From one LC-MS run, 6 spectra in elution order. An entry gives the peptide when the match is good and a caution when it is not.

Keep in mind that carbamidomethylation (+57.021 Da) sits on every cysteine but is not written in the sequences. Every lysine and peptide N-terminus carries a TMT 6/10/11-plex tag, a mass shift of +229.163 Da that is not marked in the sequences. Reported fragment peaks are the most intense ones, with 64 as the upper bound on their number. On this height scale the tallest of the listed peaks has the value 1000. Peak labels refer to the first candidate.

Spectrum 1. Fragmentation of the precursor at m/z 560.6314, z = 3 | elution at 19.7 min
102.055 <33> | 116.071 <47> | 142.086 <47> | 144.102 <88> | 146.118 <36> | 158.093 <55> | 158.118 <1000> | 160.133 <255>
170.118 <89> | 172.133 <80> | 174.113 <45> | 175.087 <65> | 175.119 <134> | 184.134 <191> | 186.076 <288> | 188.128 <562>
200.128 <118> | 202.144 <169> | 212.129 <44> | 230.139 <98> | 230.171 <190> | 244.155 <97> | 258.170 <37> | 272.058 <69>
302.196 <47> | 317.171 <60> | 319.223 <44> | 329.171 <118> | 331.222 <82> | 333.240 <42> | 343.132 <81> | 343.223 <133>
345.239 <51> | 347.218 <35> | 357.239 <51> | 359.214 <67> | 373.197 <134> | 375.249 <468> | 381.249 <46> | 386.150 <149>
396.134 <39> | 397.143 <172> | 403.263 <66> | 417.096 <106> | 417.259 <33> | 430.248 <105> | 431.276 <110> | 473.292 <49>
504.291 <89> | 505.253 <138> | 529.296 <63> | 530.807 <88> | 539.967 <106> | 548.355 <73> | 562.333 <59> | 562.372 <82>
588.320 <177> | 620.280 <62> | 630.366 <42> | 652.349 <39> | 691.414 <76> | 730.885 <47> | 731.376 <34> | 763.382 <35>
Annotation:
102.055 → immonium E
158.093 → y1-NH3
175.119 → y1
230.171 → tag ion
331.222 → a1
359.214 → b1
430.248 → b2
473.292 → b5²⁺
505.253 → y3
530.807 → b6²⁺
588.320 → b4
620.280 → y4
652.349 → b8²⁺
Top candidate: EASAKDDQW(ox)R, probability 0.40

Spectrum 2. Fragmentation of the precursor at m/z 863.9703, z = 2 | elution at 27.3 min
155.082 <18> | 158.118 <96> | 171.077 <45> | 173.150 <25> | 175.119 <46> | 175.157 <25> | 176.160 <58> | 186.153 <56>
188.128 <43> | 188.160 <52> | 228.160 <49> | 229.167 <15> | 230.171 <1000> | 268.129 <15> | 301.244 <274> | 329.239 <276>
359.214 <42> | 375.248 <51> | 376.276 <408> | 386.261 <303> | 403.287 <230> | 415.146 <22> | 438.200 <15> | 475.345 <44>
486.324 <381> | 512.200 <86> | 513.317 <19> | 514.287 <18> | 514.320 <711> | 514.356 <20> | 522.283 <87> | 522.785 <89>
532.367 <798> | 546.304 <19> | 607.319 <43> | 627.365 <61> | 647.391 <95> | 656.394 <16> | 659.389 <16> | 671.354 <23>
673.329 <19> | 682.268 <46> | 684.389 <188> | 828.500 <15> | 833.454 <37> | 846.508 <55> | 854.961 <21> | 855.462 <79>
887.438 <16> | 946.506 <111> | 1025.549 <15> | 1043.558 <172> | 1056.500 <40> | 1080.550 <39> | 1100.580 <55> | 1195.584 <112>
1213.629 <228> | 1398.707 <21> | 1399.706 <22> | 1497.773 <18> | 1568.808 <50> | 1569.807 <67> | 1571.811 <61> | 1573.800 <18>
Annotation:
155.082 → internal-GP
171.077 → internal-P(ox)G
230.171 → tag ion
268.129 → internal-P(ox)GP
301.244 → a1
329.239 → b1
376.276 → y1
386.261 → b2
415.146 → internal-P(ox)GED
438.200 → internal-P(ox)GPP(ox)G
475.345 → y2
486.324 → a3
512.200 → internal-PP(ox)GED
514.320 → b3
514.356 → y3-H2O
522.283 → y8²⁺
522.785 → y8²⁺ 13C
532.367 → y3
607.319 → y10²⁺
627.365 → b4
647.391 → y4
656.394 → a5
684.389 → b5
833.454 → y6
854.961 → p-H2O²⁺
855.462 → p-NH3²⁺
946.506 → y7
1025.549 → y8-H2O
1043.558 → y8
1080.550 → b9
1100.580 → y9
1195.584 → b10
1213.629 → y10
1398.707 → y12
1399.706 → y12 13C
Top candidate: VGQP(ox)GPP(ox)GEDGVK, probability 0.75

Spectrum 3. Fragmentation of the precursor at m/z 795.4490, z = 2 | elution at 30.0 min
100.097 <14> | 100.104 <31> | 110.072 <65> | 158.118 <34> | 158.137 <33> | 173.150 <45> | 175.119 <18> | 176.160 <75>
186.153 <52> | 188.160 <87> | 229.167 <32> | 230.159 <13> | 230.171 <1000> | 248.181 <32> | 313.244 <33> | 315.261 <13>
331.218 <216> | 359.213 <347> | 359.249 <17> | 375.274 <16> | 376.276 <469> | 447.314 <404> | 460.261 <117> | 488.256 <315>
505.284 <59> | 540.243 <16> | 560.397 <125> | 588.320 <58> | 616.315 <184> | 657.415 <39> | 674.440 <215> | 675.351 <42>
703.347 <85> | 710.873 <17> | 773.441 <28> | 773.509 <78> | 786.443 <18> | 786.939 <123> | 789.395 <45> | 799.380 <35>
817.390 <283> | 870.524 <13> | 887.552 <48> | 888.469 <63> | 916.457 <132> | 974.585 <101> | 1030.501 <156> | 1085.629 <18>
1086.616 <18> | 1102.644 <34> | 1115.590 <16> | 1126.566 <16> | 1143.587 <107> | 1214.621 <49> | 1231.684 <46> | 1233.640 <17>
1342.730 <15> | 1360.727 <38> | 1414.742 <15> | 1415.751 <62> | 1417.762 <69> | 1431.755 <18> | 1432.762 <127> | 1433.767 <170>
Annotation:
230.171 → tag ion
331.218 → a1
359.213 → b1
359.249 → y1-NH3
376.276 → y1
447.314 → y2
460.261 → a2
488.256 → b2
560.397 → y3
588.320 → a3
616.315 → b3
657.415 → y4-NH3
674.440 → y4
675.351 → a4
703.347 → b4
773.509 → y5
786.443 → p-H2O²⁺
786.939 → p-NH3²⁺
789.395 → a5
799.380 → b5-H2O
817.390 → b5
870.524 → y6-NH3
887.552 → y6
888.469 → a6
916.457 → b6
974.585 → y7
1030.501 → b7
1102.644 → y8
1115.590 → a8
1126.566 → b8-NH3
1143.587 → b8
1214.621 → b9
1231.684 → y9
Top candidate: EEQSNVNLAK, probability 0.99
Elemental formula: C62[13C]8H118N16[15N]2O23 | Error: +0.5 ppm | Share of listed intensity explained: 80% | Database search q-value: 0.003 | Peptide ends: one end was not made by the enzyme

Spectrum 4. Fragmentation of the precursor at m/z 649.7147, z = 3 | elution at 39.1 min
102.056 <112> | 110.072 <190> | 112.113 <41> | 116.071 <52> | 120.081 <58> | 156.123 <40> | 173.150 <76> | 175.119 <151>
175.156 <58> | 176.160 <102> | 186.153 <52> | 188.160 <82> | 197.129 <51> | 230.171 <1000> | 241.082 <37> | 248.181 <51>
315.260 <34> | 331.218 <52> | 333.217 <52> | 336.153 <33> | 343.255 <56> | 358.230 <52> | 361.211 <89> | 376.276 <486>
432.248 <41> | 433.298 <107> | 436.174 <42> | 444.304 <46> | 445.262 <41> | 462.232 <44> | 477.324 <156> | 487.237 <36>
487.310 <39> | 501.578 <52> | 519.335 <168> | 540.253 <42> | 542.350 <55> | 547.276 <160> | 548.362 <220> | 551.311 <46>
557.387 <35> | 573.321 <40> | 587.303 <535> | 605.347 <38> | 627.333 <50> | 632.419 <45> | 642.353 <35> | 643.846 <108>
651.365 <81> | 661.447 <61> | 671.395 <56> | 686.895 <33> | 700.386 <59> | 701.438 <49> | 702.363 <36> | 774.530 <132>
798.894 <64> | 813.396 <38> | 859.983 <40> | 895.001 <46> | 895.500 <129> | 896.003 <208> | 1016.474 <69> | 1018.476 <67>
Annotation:
230.171 → tag ion
333.217 → a1
361.211 → b1
376.276 → y1
432.248 → b2
477.324 → y2
547.276 → b3
548.362 → y3
587.303 → b7²⁺
627.333 → internal-DKD(-h2o)G
643.846 → b8²⁺
661.447 → y4
700.386 → b9²⁺
774.530 → y5
Top candidate: MADKD(-h2o)GDLIATK, probability 0.45 or MADKDGD(-h2o)LIATK, probability 0.45
From protein: Calumenin (Calu, O35887) | Organism: Mus musculus

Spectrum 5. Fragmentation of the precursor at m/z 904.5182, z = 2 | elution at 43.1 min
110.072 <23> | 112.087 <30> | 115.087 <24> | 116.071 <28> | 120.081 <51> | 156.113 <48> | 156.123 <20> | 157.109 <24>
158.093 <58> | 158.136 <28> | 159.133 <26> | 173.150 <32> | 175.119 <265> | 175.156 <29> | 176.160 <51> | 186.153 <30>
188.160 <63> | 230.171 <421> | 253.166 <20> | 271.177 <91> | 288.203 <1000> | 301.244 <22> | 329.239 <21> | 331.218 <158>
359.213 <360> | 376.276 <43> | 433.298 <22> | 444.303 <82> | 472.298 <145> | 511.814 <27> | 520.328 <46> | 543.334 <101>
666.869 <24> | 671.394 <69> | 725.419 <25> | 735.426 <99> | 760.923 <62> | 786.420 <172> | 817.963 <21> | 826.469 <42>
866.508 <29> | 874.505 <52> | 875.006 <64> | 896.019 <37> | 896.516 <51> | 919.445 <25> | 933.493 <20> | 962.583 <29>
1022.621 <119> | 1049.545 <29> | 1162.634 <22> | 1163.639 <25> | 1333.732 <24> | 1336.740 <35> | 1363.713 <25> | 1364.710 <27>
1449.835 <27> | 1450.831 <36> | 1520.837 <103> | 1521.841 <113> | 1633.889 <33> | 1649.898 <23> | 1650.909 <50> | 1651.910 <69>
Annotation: none made
Top candidate: unassigned

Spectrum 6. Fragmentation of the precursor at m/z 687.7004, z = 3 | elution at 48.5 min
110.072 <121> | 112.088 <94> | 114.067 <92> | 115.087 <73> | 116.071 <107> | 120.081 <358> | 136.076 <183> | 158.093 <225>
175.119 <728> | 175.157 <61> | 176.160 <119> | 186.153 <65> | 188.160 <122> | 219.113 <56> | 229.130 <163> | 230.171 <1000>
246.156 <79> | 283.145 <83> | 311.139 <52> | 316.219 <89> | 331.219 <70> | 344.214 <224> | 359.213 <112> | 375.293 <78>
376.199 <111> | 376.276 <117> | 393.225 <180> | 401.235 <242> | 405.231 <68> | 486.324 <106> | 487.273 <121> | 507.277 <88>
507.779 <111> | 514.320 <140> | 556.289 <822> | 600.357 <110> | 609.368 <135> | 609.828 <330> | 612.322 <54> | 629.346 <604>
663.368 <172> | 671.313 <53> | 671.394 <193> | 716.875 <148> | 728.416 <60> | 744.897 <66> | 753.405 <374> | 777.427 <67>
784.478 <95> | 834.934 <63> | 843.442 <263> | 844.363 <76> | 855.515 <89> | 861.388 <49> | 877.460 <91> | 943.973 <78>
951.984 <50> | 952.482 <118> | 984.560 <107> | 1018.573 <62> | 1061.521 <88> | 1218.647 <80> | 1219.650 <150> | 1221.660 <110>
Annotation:
112.088 → immonium R-NH3
120.081 → immonium F
136.076 → immonium Y
158.093 → y1-NH3
175.119 → y1
219.113 → internal-FA
229.130 → y2-NH3
230.171 → tag ion
246.156 → y2
283.145 → internal-YF-CO
311.139 → internal-YF
316.219 → a1
344.214 → b1
376.199 → y3-NH3
393.225 → y3
401.235 → b2
486.324 → a3
514.320 → b3
556.289 → y4
609.828 → y7²⁺
612.322 → b4-NH3
629.346 → b4
663.368 → internal-DKW(kyn)
671.313 → y5
716.875 → y9²⁺
728.416 → b5
744.897 → b9-NH3²⁺
753.405 → b9²⁺
834.934 → b10²⁺
843.442 → b6
844.363 → y6-NH3
861.388 → y6
1218.647 → y7
Top candidate: NGIDVDKW(kyn)DYFAR, probability 0.90
Elemental formula: C88[13C]8H143N21[15N]2O27 | Error: +2.9 ppm | Share of listed intensity explained: 71% | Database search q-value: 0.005 | From protein: Deoxynucleoside triphosphate triphosphohydrolase SAMHD1 (Samhd1, Q60710) | Organism: Mus musculus

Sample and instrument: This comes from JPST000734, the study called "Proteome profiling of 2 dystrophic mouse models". The sample is from Mus musculus. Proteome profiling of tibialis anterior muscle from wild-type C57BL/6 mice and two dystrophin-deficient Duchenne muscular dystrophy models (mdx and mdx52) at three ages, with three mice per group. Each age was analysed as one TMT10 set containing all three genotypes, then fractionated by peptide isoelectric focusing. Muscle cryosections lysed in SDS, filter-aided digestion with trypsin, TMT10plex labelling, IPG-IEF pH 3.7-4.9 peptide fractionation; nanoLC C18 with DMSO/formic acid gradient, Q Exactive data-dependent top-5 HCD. Experimental condition: strain: C57BL/6 background; material: tibialis anterior muscle; health: mixed: healthy and Duchenne muscular dystrophy models; time: 16 weeks of age; multiplexed genotypes: wild type, mdx, mdx52 (3 mice each); fraction: IEF fraction 45. Proteins were cut into peptides with trypsin. Fragment spectra were generated by HCD and measured on Q Exactive.